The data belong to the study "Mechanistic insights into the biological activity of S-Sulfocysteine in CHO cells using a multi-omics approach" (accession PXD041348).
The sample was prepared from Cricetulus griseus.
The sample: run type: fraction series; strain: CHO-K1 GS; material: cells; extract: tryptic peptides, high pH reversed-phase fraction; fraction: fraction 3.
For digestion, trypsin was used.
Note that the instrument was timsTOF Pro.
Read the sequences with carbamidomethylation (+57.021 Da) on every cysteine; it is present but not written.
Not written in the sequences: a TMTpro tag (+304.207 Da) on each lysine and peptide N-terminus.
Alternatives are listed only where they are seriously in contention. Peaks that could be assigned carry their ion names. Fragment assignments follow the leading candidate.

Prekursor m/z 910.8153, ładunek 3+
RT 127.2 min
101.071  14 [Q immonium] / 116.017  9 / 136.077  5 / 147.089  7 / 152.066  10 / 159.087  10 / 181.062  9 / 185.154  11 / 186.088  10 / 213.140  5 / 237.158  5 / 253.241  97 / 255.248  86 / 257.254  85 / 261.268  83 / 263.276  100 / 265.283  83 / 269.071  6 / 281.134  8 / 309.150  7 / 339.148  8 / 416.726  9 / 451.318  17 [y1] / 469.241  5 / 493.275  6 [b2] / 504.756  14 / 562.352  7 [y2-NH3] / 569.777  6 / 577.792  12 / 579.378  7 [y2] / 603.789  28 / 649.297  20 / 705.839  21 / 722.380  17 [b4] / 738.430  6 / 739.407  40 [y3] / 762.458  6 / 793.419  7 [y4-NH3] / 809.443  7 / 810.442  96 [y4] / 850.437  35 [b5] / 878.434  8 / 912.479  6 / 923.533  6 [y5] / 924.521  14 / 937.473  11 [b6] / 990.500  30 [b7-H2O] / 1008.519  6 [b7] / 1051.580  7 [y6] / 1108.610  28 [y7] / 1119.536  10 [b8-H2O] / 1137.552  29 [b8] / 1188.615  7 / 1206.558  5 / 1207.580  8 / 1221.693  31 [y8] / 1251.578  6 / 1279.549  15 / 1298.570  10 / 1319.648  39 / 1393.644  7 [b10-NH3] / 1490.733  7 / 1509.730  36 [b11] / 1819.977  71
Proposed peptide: GMQTQSAECLVIGQIACQK 99%
Formula: C102[13C]14H198N28[15N]4O36S3
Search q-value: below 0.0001
Precursor neutral mass: 2729.424 Da
Stretches of unproven order: G1-M2, Q3-T4, C9-V11